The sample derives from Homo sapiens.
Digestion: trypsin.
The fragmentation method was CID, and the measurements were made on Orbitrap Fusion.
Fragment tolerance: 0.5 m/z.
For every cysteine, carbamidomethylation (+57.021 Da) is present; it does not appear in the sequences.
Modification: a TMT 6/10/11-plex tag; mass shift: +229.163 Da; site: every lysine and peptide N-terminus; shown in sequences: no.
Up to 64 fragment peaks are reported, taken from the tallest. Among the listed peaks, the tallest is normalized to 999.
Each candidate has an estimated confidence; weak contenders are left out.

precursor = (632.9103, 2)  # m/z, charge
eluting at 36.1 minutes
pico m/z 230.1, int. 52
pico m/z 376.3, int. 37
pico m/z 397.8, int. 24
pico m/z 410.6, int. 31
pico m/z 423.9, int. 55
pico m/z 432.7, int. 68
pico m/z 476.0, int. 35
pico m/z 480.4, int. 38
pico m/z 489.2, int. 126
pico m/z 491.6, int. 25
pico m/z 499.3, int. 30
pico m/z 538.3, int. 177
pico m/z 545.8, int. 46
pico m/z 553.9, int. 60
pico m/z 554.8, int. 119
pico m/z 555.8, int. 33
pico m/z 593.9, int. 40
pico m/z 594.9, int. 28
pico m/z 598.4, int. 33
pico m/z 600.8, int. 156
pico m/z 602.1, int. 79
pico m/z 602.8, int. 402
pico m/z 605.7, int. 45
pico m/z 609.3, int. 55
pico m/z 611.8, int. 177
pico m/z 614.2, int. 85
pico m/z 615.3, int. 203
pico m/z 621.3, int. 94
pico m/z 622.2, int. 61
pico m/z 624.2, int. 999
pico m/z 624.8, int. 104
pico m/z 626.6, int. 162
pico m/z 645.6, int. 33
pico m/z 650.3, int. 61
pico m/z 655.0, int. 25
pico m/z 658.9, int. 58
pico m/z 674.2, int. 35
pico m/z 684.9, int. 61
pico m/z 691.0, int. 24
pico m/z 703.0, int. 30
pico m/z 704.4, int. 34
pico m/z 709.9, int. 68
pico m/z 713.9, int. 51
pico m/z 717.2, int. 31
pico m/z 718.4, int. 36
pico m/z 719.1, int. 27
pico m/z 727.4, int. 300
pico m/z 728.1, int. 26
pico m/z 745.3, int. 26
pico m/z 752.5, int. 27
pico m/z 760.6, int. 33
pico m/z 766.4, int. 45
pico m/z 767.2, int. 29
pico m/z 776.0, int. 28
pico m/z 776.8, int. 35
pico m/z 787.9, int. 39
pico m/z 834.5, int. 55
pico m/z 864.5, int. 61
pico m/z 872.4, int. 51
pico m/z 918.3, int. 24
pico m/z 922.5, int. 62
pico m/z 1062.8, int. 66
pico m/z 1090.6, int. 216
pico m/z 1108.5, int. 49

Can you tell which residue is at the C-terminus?
It is arginine (R).

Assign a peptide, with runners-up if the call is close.
IRVEHIIR
ID confidence: probable, 90%
Other candidates: none

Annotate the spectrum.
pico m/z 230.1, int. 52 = ?
pico m/z 376.3, int. 37 = ?
pico m/z 397.8, int. 24 = ?
pico m/z 410.6, int. 31 = ?
pico m/z 423.9, int. 55 = ?
pico m/z 432.7, int. 68 = ?
pico m/z 476.0, int. 35 = ?
pico m/z 480.4, int. 38 = ?
pico m/z 489.2, int. 126 = b6^2
pico m/z 491.6, int. 25 = ?
pico m/z 499.3, int. 30 = b2
pico m/z 538.3, int. 177 = y4
pico m/z 545.8, int. 46 = ?
pico m/z 553.9, int. 60 = ?
pico m/z 554.8, int. 119 = ?
pico m/z 555.8, int. 33 = ?
pico m/z 593.9, int. 40 = ?
pico m/z 594.9, int. 28 = ?
pico m/z 598.4, int. 33 = b3
pico m/z 600.8, int. 156 = ?
pico m/z 602.1, int. 79 = ?
pico m/z 602.8, int. 402 = ?
pico m/z 605.7, int. 45 = ?
pico m/z 609.3, int. 55 = ?
pico m/z 611.8, int. 177 = ?
pico m/z 614.2, int. 85 = ?
pico m/z 615.3, int. 203 = ?
pico m/z 621.3, int. 94 = ?
pico m/z 622.2, int. 61 = ?
pico m/z 624.2, int. 999 = parent-18^2
pico m/z 624.8, int. 104 = parent-17^2
pico m/z 626.6, int. 162 = ?
pico m/z 645.6, int. 33 = ?
pico m/z 650.3, int. 61 = y5-17
pico m/z 655.0, int. 25 = ?
pico m/z 658.9, int. 58 = ?
pico m/z 674.2, int. 35 = ?
pico m/z 684.9, int. 61 = ?
pico m/z 691.0, int. 24 = ?
pico m/z 703.0, int. 30 = ?
pico m/z 704.4, int. 34 = ?
pico m/z 709.9, int. 68 = ?
pico m/z 713.9, int. 51 = ?
pico m/z 717.2, int. 31 = ?
pico m/z 718.4, int. 36 = ?
pico m/z 719.1, int. 27 = ?
pico m/z 727.4, int. 300 = b4
pico m/z 728.1, int. 26 = ?
pico m/z 745.3, int. 26 = ?
pico m/z 752.5, int. 27 = ?
pico m/z 760.6, int. 33 = ?
pico m/z 766.4, int. 45 = y6
pico m/z 767.2, int. 29 = y6 isotope
pico m/z 776.0, int. 28 = ?
pico m/z 776.8, int. 35 = ?
pico m/z 787.9, int. 39 = ?
pico m/z 834.5, int. 55 = ?
pico m/z 864.5, int. 61 = b5
pico m/z 872.4, int. 51 = ?
pico m/z 918.3, int. 24 = ?
pico m/z 922.5, int. 62 = y7
pico m/z 1062.8, int. 66 = ?
pico m/z 1090.6, int. 216 = b7
pico m/z 1108.5, int. 49 = ?

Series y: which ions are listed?
y4, y6 and y7.

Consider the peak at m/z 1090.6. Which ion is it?
m/z 1090.6 is assigned as b7, that is, the first 7 residues (IRVEHII), charge 1+.

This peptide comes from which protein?
IST1 homolog (IST1, P53990), residues 54 to 61.